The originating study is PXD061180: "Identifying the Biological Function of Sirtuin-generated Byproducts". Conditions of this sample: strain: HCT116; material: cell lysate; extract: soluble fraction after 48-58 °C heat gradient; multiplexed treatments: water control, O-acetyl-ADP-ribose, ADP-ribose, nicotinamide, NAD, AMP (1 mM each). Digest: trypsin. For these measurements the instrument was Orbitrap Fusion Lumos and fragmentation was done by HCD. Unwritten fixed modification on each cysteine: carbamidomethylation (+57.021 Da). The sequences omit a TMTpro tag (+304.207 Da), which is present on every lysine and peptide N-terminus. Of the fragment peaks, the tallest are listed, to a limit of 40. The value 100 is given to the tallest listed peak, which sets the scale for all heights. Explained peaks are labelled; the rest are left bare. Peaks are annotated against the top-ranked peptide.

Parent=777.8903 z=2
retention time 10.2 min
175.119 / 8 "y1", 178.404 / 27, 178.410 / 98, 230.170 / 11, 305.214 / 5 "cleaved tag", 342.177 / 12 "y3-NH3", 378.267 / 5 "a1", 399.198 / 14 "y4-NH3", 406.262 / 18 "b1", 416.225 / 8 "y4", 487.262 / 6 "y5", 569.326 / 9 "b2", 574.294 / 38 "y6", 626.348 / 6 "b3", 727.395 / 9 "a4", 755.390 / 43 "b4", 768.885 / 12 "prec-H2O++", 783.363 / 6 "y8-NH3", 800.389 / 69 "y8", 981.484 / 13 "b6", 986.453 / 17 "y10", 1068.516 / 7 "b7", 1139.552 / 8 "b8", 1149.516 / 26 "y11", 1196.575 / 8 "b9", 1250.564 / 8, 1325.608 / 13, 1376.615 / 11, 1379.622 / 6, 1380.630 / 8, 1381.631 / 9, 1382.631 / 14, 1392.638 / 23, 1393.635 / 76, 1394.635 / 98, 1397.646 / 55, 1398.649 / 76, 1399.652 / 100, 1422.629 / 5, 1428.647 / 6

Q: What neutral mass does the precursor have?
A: 1553.766 Da, which is the difference m/z − 1.00728 multiplied by 2.

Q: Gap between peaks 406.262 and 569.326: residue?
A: The spacing of 163.064 matches tyrosine (Y), whose residue mass is 163.063.

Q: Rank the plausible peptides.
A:
- TYGEPESAGPSR (high)

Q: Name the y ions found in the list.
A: y1, y4, y5, y6, y8, y10 and y11.

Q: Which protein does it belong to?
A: Emerin (EMD, P50402), residues 104 to 115.